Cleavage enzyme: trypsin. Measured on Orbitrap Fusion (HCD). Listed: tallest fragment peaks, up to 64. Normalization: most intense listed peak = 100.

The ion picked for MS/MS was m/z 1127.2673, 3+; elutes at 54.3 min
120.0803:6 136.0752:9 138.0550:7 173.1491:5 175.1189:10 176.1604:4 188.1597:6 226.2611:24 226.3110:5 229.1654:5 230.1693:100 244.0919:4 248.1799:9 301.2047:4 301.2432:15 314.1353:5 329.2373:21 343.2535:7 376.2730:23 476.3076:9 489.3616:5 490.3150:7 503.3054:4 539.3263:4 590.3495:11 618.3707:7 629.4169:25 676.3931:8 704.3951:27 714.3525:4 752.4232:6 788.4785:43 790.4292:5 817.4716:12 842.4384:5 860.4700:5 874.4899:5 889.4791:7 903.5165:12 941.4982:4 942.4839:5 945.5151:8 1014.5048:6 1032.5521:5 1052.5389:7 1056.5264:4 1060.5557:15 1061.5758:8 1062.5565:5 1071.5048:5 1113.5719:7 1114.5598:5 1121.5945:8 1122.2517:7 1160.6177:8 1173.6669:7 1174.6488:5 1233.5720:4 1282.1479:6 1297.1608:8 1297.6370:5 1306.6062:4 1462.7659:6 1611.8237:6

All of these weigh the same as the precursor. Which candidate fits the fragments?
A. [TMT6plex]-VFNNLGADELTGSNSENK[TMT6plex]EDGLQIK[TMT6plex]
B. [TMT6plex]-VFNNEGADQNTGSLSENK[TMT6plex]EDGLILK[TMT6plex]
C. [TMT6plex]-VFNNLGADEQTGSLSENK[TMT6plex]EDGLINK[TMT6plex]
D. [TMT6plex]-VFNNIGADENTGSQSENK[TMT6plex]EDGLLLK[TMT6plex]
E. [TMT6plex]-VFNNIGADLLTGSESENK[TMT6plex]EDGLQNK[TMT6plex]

E, i.e. [TMT6plex]-VFNNIGADLLTGSESENK[TMT6plex]EDGLQNK[TMT6plex].

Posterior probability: 0.99
Marked peaks: 376.2730 [y1], 490.3150 [y2], 618.3707 [y3], 788.4785 [y5], 903.5165 [y6], 1032.5521 [y7], 752.4232 [y9(2+)], 860.4700 [y11(2+)], 1160.6177 [y17(2+)], 1282.1479 [y20(2+)], 329.2373 [b1], 476.3076 [b2], 590.3495 [b3], 704.3951 [b4], 817.4716 [b5], 874.4899 [b6], 1060.5557 [b8], 1173.6669 [b9], 1174.6488 [b18(2+)], 301.2432 [a1], 676.3931 [a4], 1121.5945 [parent-NH3(3+)], 244.0919 [int(EN)], 120.0803 [Imm-F], 230.1693 [intact tag]